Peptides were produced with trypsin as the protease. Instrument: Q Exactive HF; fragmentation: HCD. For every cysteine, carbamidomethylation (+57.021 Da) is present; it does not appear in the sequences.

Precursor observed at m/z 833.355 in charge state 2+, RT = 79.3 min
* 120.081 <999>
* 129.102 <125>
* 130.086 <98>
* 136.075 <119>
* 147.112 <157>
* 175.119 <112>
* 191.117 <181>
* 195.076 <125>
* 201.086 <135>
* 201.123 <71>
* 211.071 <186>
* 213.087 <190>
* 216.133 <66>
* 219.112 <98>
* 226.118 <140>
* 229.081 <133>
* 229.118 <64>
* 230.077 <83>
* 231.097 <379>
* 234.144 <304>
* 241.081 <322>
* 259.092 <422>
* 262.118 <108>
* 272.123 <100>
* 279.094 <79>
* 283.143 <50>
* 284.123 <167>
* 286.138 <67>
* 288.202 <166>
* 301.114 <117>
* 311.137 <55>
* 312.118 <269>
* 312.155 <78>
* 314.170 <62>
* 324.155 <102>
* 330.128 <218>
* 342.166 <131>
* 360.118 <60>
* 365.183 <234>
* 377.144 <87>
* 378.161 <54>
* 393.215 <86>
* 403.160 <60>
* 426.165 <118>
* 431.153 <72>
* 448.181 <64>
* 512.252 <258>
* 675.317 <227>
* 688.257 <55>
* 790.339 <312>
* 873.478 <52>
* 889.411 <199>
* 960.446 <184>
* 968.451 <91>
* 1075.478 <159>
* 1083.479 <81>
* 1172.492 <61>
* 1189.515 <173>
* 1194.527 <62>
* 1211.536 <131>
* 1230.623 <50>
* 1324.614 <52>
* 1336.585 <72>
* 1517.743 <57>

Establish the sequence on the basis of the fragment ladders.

Converting the precursor at m/z 833.355 (2+) to neutral mass gives 1664.695 Da.

Beginning at water plus a proton (19.018), read the y ions from the C-terminus:
y1 147.112: +128.094 = K
y2 234.144: +87.032 = S
y3 365.183: +131.039 = M
y4 512.252: +147.069 = F
y5 675.317: +163.065 = Y
y6 790.339: +115.022 = D
y7 889.411: +99.072 = V
y8 960.446: +71.035 = A
y9 1075.478: +115.032 = D
y10 1189.515: +114.037 = N
y11 1336.585: +147.070 = F
From the last y ion up to MH+: 329.12 = a gap of unknown composition

b-ion ladder, read starting at the N-terminus, from a single proton (1.007):
b2 259.092: +258.085 = a mass that would fit E + E
b3 330.128: +71.036 = A

Partial sequence: [258.085]AFNDAVDYFMSK.

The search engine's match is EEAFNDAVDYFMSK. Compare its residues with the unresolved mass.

EE accounts for the 258.085 gap (calc. 258.085).
The whole peptide comes to 1664.703 Da, against 1664.695 measured.

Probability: 0.99
Assigned peaks: 120.081 = imm F | 129.102 = y1-H2O | 130.086 = y1-NH3 | 136.075 = imm Y | 147.112 = y1 | 191.117 = int(AF-CO) | 201.086 = int(EA) | 216.133 = y2-H2O | 219.112 = int(AF) | 230.077 = int(ND) | 231.097 = a2 | 234.144 = y2 | 241.081 = b2-H2O | 259.092 = b2 | 262.118 = int(FN) | 283.143 = int(YF-CO) | 286.138 = int(DAV) | 301.114 = int(NDA) | 311.137 = int(YF) | 312.118 = b3-H2O | 330.128 = b3 | 365.183 = y3 | 377.144 = int(FND) | 426.165 = int(DYF) | 448.181 = int(AFND) | 512.252 = y4 | 675.317 = y5 | 688.257 = b6-H2O | 790.339 = y6 | 889.411 = y7 | 960.446 = y8 | 1075.478 = y9 | 1172.492 = y10-NH3 | 1189.515 = y10 | 1336.585 = y11